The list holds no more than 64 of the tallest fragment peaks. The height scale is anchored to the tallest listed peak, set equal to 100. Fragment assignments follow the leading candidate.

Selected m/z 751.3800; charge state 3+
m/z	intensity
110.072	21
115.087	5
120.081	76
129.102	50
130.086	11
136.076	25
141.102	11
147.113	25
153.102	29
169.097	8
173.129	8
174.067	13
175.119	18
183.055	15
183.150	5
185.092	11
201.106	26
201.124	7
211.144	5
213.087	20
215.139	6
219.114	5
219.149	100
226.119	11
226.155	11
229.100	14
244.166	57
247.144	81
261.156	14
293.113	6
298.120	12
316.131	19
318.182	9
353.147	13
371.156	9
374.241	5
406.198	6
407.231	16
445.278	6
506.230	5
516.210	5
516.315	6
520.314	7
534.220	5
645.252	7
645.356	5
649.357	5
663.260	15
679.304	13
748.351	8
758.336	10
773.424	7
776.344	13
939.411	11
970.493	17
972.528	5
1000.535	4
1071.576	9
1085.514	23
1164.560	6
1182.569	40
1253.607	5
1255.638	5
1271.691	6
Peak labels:
* 110.072 = immonium H
* 129.102 = y1-H2O
* 130.086 = y1-NH3
* 147.113 = y1
* 261.156 = y2
* 374.241 = y3
* 445.278 = y4
* 516.315 = y5
* 645.356 = y6
* 773.424 = y7
* 1000.535 = y9
* 1071.576 = y10
* 1271.691 = y12
Suggested sequence: EKHINDPM[+15.9949]SIANLQEAALNK
Match probability: 85%
Modifications: oxidation on M8; Formula: C95H158N28O33S; Error: -3.8 ppm; Matched intensity: 16%; Cleavages seen: 10 of 19; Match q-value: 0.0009; Observed mass: 2251.118 Da; Termini: one end was not made by the enzyme

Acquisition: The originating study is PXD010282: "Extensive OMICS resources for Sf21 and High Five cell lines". Species in the dataset: Spodoptera frugiperda and Trichoplusia ni. Sample details: strain: Sf21; material: cells; extract: tryptic peptides, high pH reversed-phase prefractionated; method: MaxQuant Andromeda peak list, HCD FTMS. Proteolysis was carried out with trypsin. Processing: isotope clusters collapsed and converted to charge 1; other peaks left as measured.